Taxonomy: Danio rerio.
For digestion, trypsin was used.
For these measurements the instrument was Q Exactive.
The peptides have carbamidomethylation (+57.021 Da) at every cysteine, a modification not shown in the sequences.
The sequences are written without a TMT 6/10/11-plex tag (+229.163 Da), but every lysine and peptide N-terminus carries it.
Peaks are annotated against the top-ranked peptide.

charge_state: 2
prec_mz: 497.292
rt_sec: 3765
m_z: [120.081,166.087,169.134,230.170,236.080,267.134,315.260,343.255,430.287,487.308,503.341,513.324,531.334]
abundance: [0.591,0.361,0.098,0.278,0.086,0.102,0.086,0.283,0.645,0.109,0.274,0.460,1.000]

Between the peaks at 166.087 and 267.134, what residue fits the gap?
Between the peaks lies a gap of 101.047, matching threonine (T), for which the residue mass is 101.048.

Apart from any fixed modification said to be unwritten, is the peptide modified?
No, there is none to report.

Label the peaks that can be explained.
b3 at 531.334, b2 at 430.287, immonium F at 120.081, b3-H2O at 513.324, y1 at 166.087, b1 at 343.255, intact tag at 230.170, a3 at 503.341, y2 at 267.134, a1 at 315.260

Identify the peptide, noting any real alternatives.
LSTPVTF
Posterior probability: 0.98
Runners-up: n/a

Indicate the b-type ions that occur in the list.
b1, b2 and b3.

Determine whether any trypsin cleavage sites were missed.
No site was missed.

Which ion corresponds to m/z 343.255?
The signal at m/z 343.255 is annotated b1: the first residue (L), charge 1+.